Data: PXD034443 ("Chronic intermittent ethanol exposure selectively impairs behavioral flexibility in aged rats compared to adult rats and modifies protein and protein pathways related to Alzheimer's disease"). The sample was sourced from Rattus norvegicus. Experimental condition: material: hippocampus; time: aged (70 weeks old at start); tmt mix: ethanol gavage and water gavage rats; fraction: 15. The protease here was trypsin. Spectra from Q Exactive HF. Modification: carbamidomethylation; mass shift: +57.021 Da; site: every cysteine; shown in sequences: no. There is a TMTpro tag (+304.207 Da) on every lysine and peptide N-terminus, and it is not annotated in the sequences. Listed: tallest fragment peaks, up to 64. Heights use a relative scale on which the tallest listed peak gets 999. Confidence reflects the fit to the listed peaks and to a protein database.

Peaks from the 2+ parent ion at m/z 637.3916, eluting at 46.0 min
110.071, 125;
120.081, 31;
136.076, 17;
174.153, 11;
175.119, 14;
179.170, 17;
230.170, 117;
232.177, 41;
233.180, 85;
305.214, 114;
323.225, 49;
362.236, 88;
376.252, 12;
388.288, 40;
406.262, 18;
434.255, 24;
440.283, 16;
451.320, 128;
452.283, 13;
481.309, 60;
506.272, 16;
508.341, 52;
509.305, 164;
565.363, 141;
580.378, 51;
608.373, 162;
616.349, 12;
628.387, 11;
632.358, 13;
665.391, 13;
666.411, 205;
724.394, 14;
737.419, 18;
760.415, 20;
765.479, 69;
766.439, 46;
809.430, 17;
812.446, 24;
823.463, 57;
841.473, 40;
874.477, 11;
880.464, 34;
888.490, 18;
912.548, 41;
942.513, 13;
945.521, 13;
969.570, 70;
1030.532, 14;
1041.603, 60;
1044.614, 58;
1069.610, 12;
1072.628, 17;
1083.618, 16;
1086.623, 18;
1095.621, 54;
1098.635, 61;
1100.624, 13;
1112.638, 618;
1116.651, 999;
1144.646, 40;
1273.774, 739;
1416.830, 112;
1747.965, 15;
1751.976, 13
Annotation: [(451.32, "y1 +K"), (508.34, "y2 +G"), (565.36, "y3 +G"), (666.41, "y4 +T"), (765.48, "y5 +V"), (912.55, "y6 +F"), (362.24, "b1 +G"), (509.31, "b2 +F"), (608.37, "b3 +V"), (766.44, "b5 +TG"), (823.46, "b6 +G"), (481.31, "a2"), (580.38, "a3"), (628.39, "parent-18^2"), (1273.77, "parent"), (120.08, "imm(F)"), (305.21, "tag ion")]
Peptide: GFVTGGK (prob. 0.99)
Modified residues: only the fixed ones; Molecular formula: C46[13C]14H98N10[15N]4O15; Calculated mass: 1272.7687 Da; Error: -0.1 ppm; Matched intensity: 41%; Cleavages seen: 6 of 6; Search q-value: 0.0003